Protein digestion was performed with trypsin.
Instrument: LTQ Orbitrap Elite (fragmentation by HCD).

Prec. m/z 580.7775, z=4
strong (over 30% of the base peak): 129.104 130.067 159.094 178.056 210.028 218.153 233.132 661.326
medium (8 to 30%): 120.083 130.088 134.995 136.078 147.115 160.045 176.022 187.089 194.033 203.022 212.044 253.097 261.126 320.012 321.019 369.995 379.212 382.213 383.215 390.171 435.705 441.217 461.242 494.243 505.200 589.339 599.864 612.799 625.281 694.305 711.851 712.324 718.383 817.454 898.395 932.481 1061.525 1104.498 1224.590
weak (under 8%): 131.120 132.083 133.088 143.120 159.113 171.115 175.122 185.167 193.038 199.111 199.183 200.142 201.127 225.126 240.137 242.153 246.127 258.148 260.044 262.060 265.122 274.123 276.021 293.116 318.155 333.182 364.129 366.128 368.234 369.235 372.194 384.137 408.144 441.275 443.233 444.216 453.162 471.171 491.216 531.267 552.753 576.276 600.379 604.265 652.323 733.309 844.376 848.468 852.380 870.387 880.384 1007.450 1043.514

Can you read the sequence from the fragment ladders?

Neutral precursor mass: 2319.081 Da, from m/z 580.7775 at charge 4+.

With water plus a proton (19.018) as the starting point, the y ladder from the C-terminus reads:
y1 147.115: +128.097 = K
y2 218.153: +71.038 = A
y3 333.182: +115.029 = D
y4 461.242: +128.060 = Q
y5 589.339: +128.097 = K
y6 718.383: +129.044 = E
y7 817.454: +99.071 = V
y8 932.481: +115.027 = D
y9 1061.525: +129.044 = E
y10 1224.590: +163.065 = Y
Beyond the last y ion, up to the whole peptide (MH+): 1095.50 = an unresolved gap

b-ion series, N-terminus onward, starting at 1.007 (a proton):
b2 242.153: +241.146 = a gap that could be L/I + Q
b3 379.212: +137.059 = H
b4 494.243: +115.031 = D
b5 625.281: +131.038 = M
b6 712.324: +87.043 = S
b7 898.395: +186.071 = W

The complement of y 1224.590 lies 198.11 from b 898.395: a gap that could be P + T

Sequence with mass gaps: <241.146>HDMSW<198.11>YEDVEKQDAK.

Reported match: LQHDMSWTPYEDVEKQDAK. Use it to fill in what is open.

241.146 Da is LQ, whose residues add up to 241.143.
198.11 Da is TP, whose residues add up to 198.100.
The peptide's calculated mass is 2319.048 Da.

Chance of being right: 0.90
Identified fragments: [(129.104, "y1-H2O"), (130.088, "y1-NH3"), (136.078, "imm Y"), (147.115, "y1"), (159.094, "imm W"), (200.142, "y2-H2O"), (201.127, "y2-NH3"), (218.153, "y2"), (225.126, "b2-NH3"), (242.153, "b2"), (333.182, "y3"), (372.194, "int(KQD)"), (379.212, "b3"), (384.137, "int(HDM)"), (390.171, "int(PYE)"), (408.144, "int(YED)"), (441.217, "y11^3+"), (443.233, "y4-H2O"), (444.216, "y4-NH3"), (461.242, "y4"), (471.171, "int(HDMS)"), (494.243, "b4"), (505.200, "int(PYED)"), (531.267, "y9^2+"), (576.276, "precursor-H2O^4+"), (589.339, "y5"), (612.799, "y10^2+"), (625.281, "b5"), (652.323, "y11-H2O^2+"), (661.326, "y11^2+"), (694.305, "b6-H2O"), (711.851, "y12^2+"), (712.324, "b6"), (718.383, "y6"), (733.309, "int(PYEDVE)"), (817.454, "y7"), (880.384, "b7-H2O"), (898.395, "b7"), (932.481, "y8"), (1043.514, "y9-H2O"), (1061.525, "y9"), (1224.590, "y10")]